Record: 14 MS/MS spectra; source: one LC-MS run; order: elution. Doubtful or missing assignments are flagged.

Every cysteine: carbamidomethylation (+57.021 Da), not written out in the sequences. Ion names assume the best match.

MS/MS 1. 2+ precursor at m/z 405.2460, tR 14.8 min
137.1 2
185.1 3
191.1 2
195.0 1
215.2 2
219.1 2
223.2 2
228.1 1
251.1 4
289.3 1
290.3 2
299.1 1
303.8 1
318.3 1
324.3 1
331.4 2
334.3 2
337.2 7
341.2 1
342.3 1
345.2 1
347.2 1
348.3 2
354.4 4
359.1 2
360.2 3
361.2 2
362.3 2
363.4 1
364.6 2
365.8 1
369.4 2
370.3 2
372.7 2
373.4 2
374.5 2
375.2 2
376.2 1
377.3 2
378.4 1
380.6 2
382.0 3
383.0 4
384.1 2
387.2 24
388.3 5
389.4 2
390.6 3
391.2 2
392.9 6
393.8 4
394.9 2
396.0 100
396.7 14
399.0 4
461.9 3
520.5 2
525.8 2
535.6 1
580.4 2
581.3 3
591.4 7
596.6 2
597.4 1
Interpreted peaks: no assignments
First choice: unassigned

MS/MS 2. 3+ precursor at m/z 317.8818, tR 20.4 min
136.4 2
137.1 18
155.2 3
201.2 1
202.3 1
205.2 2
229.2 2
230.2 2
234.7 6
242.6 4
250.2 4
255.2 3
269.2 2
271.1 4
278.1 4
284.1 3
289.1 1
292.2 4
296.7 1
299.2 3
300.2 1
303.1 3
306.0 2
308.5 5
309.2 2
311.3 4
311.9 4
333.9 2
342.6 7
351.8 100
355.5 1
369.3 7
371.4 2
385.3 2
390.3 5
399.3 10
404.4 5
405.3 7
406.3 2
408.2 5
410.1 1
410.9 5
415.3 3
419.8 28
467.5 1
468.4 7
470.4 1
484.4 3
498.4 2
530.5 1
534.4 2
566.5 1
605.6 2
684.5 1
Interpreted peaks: 351.8 (y(6)++), 419.8 (y(7)++), 137.1 (y(1)-H2O), 399.3 (b(7)++), 468.4 (y(4)), 369.3 (y(3)), 292.2 (b(5)++), 155.2 (y(1)), 484.4 (b(4))
First choice: IK[Label:13C(6)15N(2)]PHVTIK[Label:13C(6)15N(2)], 0.99
Theoretical neutral mass: 950.6248 Da; Error: -1.3 ppm

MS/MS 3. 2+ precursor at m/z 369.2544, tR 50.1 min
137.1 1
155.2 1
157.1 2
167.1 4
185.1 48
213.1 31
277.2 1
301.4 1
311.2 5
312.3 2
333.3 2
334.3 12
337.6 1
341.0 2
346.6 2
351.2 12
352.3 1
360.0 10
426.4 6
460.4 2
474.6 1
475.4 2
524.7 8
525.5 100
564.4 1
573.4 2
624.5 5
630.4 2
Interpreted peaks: 525.5 (y(5)), 185.1 (a(2)), 213.1 (b(2)), 360.0 (precursor-H2O++), 426.4 (y(4)), 624.5 (y(6)), 312.3 (b(3)), 155.2 (y(1))
First choice: LVVSIAK[Label:13C(6)15N(2)], 0.98
Theoretical neutral mass: 736.4938 Da; Error: +0.6 ppm

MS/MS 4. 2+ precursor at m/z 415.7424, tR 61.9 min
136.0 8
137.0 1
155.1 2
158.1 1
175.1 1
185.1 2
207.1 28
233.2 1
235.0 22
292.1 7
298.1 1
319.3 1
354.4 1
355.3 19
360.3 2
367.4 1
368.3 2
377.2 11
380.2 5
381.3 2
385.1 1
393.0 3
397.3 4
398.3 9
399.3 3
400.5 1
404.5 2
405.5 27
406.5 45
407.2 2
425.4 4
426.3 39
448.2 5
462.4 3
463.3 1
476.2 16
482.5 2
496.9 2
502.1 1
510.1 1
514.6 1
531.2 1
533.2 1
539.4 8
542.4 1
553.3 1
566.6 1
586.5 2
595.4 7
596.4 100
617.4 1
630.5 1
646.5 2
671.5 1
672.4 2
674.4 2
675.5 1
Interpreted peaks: 596.4 (y(6)), 406.5 (precursor-H2O++), 426.3 (y(4)), 207.1 (a(2)), 235.0 (b(2)), 355.3 (y(3)), 476.2 (b(5)), 377.2 (a(4)), 136.0 (immonium Y), 539.4 (y(5)), 292.1 (b(3)), 380.2 (y(7)++), 448.2 (a(5)), 185.1 (y(1)), 646.5 (b(7))
First choice: AYGLAGLR[Label:13C(6)15N(4)], 0.99
Theoretical neutral mass: 829.4686 Da; Error: +2.0 ppm

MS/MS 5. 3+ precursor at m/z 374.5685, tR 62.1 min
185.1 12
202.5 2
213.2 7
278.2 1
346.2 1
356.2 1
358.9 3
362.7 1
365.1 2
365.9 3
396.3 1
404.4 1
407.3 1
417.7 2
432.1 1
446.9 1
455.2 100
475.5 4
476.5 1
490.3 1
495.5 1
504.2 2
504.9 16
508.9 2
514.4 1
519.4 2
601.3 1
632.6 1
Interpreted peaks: 455.2 (y(7)++), 504.9 (y(8)++), 185.1 (a(2)), 213.2 (b(2)), 475.5 (b(8)-H2O++)
First choice: LVYNIDLK[Label:13C(6)15N(2)]K[Label:13C(6)15N(2)], 0.99
Theoretical neutral mass: 1120.6827 Da; Error: +0.9 ppm

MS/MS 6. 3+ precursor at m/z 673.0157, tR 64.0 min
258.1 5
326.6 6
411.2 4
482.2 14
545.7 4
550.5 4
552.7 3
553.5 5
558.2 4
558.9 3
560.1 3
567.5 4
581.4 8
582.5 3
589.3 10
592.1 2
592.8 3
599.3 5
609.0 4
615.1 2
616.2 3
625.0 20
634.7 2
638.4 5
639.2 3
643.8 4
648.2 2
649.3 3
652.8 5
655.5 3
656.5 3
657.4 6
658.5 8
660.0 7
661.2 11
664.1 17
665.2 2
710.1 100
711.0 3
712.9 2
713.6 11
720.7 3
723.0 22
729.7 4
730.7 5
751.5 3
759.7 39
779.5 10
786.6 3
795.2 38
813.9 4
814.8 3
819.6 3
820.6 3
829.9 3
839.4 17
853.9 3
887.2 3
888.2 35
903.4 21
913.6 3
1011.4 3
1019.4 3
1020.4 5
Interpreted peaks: 710.1 (y(14)++), 759.7 (y(15)++), 795.2 (y(16)++), 888.2 (y(18)++), 625.0 (y(12)++), 482.2 (b(5)-H2O), 589.3 (y(11)++), 581.4 (b(6)-H2O), 599.3 (b(6)), 582.5 (b(6)-H2O isotope)
First choice: EIGEAVGLASSSTVHGHLSR[Label:13C(6)15N(4)], 0.90
Theoretical neutral mass: 2016.0264 Da; Error: -0.6 ppm

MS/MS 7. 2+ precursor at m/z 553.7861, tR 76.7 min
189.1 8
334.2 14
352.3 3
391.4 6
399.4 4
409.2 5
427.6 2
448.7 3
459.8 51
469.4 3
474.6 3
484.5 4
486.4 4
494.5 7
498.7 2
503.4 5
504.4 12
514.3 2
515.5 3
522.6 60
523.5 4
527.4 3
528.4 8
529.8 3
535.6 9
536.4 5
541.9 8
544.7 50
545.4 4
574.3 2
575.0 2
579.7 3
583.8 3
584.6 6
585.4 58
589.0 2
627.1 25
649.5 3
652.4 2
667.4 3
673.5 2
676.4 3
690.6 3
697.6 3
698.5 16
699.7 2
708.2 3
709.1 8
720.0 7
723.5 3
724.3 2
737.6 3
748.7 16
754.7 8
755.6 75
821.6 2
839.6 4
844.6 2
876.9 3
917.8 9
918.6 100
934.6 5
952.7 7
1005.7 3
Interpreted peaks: 918.6 (y(8)), 755.6 (y(7)), 585.4 (y(5)), 459.8 (y(8)++), 544.7 (precursor-H2O++), 698.5 (y(6)), 334.2 (b(3)-H2O), 504.4 (b(5)-H2O), 528.4 (y(4)), 189.1 (b(2)), 952.7 (b(9)), 391.4 (b(4)-H2O), 409.2 (b(4)), 934.6 (b(9)-H2O), 503.4 (y(9)++), 399.4 (y(3)), 839.6 (b(8)), 1005.7 (y(9)), 737.6 (y(7)-H2O), 352.3 (b(3)), 699.7 (y(6) isotope)
First choice: TSYGLGEMIK[Label:13C(6)15N(2)], 0.99
Theoretical neutral mass: 1105.5569 Da; Error: +0.7 ppm

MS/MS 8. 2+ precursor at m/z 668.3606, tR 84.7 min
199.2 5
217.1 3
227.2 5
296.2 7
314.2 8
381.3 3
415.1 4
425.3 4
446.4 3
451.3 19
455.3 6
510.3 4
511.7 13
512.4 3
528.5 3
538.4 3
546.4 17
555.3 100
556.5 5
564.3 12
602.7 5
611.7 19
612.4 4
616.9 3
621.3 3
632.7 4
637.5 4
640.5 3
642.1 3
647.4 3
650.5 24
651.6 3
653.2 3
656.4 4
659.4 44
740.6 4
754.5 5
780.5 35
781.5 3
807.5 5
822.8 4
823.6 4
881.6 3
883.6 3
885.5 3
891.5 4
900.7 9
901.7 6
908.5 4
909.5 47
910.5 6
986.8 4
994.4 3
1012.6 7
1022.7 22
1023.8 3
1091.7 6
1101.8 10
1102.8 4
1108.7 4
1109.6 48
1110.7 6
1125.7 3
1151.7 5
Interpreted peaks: 555.3 (y(9)++), 1109.6 (y(9)), 909.5 (y(7)), 659.4 (precursor-H2O++), 780.5 (y(6)), 1022.7 (b(9) or y(8)), 611.7 (y(10)++), 451.3 (y(3)), 546.4 (y(4)-H2O or y(9)-H2O++), 511.7 (y(8)++ or b(9)++), 564.3 (y(4)), 314.2 (y(2) or b(3)), 1110.7 (y(9) isotope), 910.5 (y(7) isotope), 1091.7 (y(9)-H2O), 455.3 (y(7)++), 1151.7 (b(10)), 199.2 (a(2)), 754.5 (b(7)-H2O), 227.2 (b(2)), 891.5 (y(7)-H2O), 647.4 (y(5)-H2O), 781.5 (y(6) isotope), 538.4 (b(5)-H2O), 885.5 (b(8))
First choice: LLSLEDTLHER[Label:13C(6)15N(4)], 0.99
Theoretical neutral mass: 1334.7069 Da; Error: -0.2 ppm

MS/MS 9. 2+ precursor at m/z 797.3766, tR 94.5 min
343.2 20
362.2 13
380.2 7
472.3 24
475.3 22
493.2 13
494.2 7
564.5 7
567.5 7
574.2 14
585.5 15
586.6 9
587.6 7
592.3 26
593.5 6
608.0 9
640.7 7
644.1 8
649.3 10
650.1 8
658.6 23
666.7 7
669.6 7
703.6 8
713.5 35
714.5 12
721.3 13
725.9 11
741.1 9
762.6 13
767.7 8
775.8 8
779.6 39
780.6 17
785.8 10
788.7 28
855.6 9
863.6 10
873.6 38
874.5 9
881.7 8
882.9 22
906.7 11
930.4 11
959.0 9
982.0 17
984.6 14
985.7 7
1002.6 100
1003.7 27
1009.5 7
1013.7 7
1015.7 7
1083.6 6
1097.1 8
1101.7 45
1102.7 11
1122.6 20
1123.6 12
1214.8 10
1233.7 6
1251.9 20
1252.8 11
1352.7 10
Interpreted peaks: 1002.6 (y(8)), 1101.7 (y(9)), 873.6 (y(7)), 713.5 (y(6)), 788.7 (precursor-H2O++), 1003.7 (y(8) isotope), 592.3 (b(5)), 472.3 (y(4)), 658.6 (y(11)++), 475.3 (b(4)-H2O), 1251.9 (b(10)), 343.2 (y(3)), 1122.6 (b(9)), 585.5 (y(5)), 984.6 (y(8)-H2O), 574.2 (b(5)-H2O), 721.3 (b(6)), 362.2 (b(3)-H2O), 714.5 (y(6) isotope), 1123.6 (b(9) isotope), 1102.7 (y(9) isotope), 1252.8 (b(10) isotope), 863.6 (b(7)-H2O), 1214.8 (y(10)), 1352.7 (b(11)), 874.5 (y(7) isotope), 608.0 (y(10)++), 703.6 (b(6)-H2O), 881.7 (b(7)), 564.5 (a(5)), 1009.5 (b(8)), 567.5 (y(5)-H2O), 380.2 (b(3)), 1233.7 (b(10)-H2O), 1083.6 (y(9)-H2O), 593.5 (b(5) isotope)
First choice: DYTLVECQLETGR[Label:13C(6)15N(4)], 0.99
Theoretical neutral mass: 1592.7380 Da; Error: +0.4 ppm

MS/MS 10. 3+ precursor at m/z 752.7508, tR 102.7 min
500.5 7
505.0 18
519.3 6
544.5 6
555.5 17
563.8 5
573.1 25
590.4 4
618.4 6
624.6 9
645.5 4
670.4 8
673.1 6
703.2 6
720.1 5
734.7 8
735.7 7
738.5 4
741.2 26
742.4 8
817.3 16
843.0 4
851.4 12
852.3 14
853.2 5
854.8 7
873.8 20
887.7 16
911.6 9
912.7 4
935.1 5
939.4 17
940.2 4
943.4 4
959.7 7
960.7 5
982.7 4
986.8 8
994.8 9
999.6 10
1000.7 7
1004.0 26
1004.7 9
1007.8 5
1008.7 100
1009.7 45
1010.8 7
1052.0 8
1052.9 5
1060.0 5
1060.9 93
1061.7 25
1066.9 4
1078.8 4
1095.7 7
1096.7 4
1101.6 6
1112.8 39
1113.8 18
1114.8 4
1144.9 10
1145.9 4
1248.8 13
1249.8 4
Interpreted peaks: 1008.7 (y(10)), 1060.9 (y(19)++), 1009.7 (y(10) isotope), 1112.8 (b(9)), 1004.0 (y(18)++), 573.1 (y(11)++), 873.8 (y(16)++), 1113.8 (b(9) isotope), 505.0 (y(10)++), 939.4 (y(17)++), 555.5 (y(5)), 817.3 (y(15)++), 1248.8 (b(10)), 851.4 (b(15)++), 1144.9 (y(11)), 999.6 (b(8)), 624.6 (b(5)), 911.6 (y(9)), 994.8 (y(18)-H2O++), 670.4 (y(6)), 1000.7 (b(8) isotope), 1095.7 (b(9)-NH3), 854.8 (y(8)), 703.2 (y(13)++), 1145.9 (y(11) isotope), 912.7 (y(9) isotope), 982.7 (b(8)-NH3), 1096.7 (b(9)-NH3 isotope), 738.5 (b(6)), 1249.8 (b(10) isotope)
First choice: K[Label:13C(6)15N(2)]NEMINNFIK[Label:13C(6)15N(2)]PGLADLAVSR[Label:13C(6)15N(4)], 0.99
Theoretical neutral mass: 2255.2306 Da; Error: -0.0 ppm

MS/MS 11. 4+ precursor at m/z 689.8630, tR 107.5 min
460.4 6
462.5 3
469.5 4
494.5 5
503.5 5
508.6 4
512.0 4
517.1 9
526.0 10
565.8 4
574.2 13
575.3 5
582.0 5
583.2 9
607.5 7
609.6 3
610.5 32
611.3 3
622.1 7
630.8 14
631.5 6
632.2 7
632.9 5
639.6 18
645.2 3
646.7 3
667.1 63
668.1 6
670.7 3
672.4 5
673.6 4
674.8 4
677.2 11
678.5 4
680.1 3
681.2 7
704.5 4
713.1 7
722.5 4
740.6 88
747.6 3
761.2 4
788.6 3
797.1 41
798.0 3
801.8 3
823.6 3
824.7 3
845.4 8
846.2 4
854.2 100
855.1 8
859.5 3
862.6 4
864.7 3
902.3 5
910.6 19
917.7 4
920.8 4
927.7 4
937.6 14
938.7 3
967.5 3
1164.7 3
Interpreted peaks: 854.2 (y(14)++), 740.6 (y(12)++), 667.1 (y(11)++), 797.1 (y(13)++), 610.5 (y(10)++), 910.6 (y(15)++), 639.6 (b(11)++), 630.8 (b(11)-H2O++ or b(11)-NH3++), 937.6 (b(8)), 526.0 (b(9)++ or y(13)-H2O+++), 583.2 (b(10)++), 722.5 (b(6)), 1164.7 (b(10)), 967.5 (y(16)++), 938.7 (b(8) isotope)
First choice: LTHLEQTNINLFIGNWSNHQLQK[Label:13C(6)15N(2)], 0.99
Theoretical neutral mass: 2755.4285 Da; Error: -2.0 ppm

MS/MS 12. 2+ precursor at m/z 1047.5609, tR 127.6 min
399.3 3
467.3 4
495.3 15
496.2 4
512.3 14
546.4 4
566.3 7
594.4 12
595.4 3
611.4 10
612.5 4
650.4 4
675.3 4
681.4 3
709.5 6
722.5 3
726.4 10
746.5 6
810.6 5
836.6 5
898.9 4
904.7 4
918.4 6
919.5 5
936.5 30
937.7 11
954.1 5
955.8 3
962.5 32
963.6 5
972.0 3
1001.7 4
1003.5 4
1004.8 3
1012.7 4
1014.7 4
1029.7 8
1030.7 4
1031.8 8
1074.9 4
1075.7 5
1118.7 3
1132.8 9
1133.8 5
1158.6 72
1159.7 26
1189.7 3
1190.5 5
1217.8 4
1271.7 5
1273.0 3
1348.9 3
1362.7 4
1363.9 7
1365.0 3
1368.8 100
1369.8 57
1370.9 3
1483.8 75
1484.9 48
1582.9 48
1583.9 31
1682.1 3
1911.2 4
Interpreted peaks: 1368.8 (y(12)), 1483.8 (y(13)), 1158.6 (y(10)), 1369.8 (y(12) isotope), 1484.9 (y(13) isotope), 1582.9 (y(14)), 962.5 (y(8)), 1583.9 (y(14) isotope), 936.5 (b(9)), 1159.7 (y(10) isotope), 495.3 (b(5)-NH3), 512.3 (b(5)), 594.4 (b(6)-NH3), 937.7 (b(9) isotope), 726.4 (b(7)), 611.4 (b(6)), 1132.8 (b(11)), 709.5 (b(7)-NH3), 746.5 (y(6)), 1133.8 (b(11) isotope), 963.6 (y(8) isotope), 1271.7 (y(11)), 612.5 (b(6) isotope), 496.2 (b(5)-NH3 isotope), 546.4 (y(4)), 675.3 (y(5)), 1348.9 (b(13)), 1682.1 (y(15)), 399.3 (y(3)), 595.4 (b(6)-NH3 isotope)
First choice: GLQNVVDPLPVSEAEFLTR[Label:13C(6)15N(4)], 0.99
Theoretical neutral mass: 2093.1032 Da; Error: +1.9 ppm

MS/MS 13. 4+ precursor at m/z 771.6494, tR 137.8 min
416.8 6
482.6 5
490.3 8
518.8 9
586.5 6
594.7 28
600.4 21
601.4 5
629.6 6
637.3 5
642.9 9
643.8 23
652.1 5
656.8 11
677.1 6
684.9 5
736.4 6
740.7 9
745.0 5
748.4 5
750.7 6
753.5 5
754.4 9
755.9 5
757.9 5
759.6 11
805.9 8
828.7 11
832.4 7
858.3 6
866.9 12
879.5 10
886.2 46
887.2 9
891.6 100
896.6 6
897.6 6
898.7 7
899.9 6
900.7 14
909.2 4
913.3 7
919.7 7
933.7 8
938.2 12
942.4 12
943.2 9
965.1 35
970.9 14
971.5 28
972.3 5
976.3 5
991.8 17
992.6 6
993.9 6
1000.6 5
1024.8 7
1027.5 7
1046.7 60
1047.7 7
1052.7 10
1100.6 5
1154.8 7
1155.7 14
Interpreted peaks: 891.6 (y(15)++), 1046.7 (y(17)++), 886.2 (b(15)++), 965.1 (y(16)++), 594.7 (y(15)+++), 643.8 (y(16)+++), 1155.7 (b(10)), 879.5 (b(8)), 933.7 (y(23)+++ or b(24)+++)
First choice: TALLK[Label:13C(6)15N(2)]DNDIYFPEELK[Label:13C(6)15N(2)]SAEDQLFTMK[Label:13C(6)15N(2)], 0.70

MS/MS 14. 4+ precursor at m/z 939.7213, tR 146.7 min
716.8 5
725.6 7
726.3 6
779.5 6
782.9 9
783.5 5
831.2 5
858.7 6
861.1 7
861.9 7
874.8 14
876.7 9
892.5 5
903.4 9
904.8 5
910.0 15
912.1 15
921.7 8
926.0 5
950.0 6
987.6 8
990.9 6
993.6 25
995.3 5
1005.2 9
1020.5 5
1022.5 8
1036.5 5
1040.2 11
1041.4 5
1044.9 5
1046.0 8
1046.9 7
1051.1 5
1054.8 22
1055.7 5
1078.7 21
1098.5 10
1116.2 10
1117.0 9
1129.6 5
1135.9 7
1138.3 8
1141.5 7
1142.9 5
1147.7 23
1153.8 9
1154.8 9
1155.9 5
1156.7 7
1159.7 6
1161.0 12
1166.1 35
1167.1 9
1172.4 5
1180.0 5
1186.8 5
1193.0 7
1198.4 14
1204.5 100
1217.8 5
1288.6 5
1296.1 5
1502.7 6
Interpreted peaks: 1054.8 (b(19)++), 912.1 (b(16)++), 782.9 (b(13)++), 903.4 (b(16)-NH3++ or b(16)-H2O++), 876.7 (b(15)++), 1005.2 (b(18)++), 1502.7 (y(13)-H2O), 779.5 (y(7)), 1020.5 (y(9)), 892.5 (y(8))
First choice: FAQLLEEIK[Label:13C(6)15N(2)]QQLNSTADAVQEQDQQLSNNFGLQ, 0.90
Theoretical neutral mass: 3754.8530 Da; Error: +0.8 ppm

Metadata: This sample is of Staphylococcus aureus subsp. aureus str. Newman origin. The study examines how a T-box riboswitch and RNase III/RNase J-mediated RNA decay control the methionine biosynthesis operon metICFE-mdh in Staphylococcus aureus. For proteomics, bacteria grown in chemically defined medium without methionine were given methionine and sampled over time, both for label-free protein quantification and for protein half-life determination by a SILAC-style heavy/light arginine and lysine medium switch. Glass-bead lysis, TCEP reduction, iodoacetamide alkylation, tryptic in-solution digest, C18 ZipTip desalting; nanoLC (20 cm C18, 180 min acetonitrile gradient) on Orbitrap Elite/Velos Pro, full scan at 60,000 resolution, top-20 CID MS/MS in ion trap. The enzyme used for digestion was trypsin. Ions fragmented via CID. Fragment m/z values are accurate only to about 0.5.